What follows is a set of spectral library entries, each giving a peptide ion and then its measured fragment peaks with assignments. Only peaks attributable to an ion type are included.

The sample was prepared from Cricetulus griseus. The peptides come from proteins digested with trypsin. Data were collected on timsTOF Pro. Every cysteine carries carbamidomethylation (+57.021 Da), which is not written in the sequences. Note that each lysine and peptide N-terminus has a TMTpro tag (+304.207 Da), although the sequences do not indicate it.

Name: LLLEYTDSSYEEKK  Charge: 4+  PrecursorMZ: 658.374
136.08:100% <immonium Y>
305.21:5% <intact tag>
418.30:20% <b1>
451.32:8% <y1>
531.38:38% <b2>
616.47:2% <a3>
644.47:25% <b3>
745.52:3% <a4>
773.51:43% <b4>
936.56:3% <b5>
1012.66:5% <y3>
1141.71:12% <y4>
1391.80:7% <y6>
1478.83:6% <y7>
1593.86:5% <y8>
Match confidence: 99%

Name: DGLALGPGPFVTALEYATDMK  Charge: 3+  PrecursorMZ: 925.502
120.08:19% <immonium F>
136.08:29% <immonium Y>
344.20:6% <internal PFV>
451.32:20% <y1>
582.36:34% <y2>
661.38:22% <b4>
697.39:20% <y3>
774.47:62% <b5>
798.44:53% <y4>
831.49:100% <b6>
869.47:25% <y5>
985.56:36% <b8>
1032.54:23% <y6>
1161.59:9% <y7>
1229.68:30% <b10>
1328.74:34% <b11>
1429.81:28% <b12>
1482.82:30% <b13-H2O>
Match confidence: 99%

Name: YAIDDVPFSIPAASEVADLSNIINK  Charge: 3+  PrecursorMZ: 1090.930
120.08:9% <immonium F>
314.15:5% <internal PFS-H2O>
332.16:4% <internal PFS>
451.32:6% <y1>
456.20:6% <internal PAASE>
539.31:4% <b2>
555.27:7% <internal PAASEV>
565.36:21% <y2>
652.41:4% <b3>
678.44:35% <y3>
767.42:6% <b4>
791.53:7% <y4>
882.45:23% <b5>
888.55:3% <y5-NH3>
905.58:7% <y5>
914.49:4% <y15-H2O++>
923.52:6% <y15++>
981.52:100% <b6>
992.60:25% <y6>
1225.64:5% <b8>
1294.65:6% <b9-H2O>
1312.67:10% <b9>
1407.75:19% <b10-H2O>
1425.75:11% <b10>
1828.98:4% <y15-NH3>
1846.02:27% <y15>
Match confidence: 99%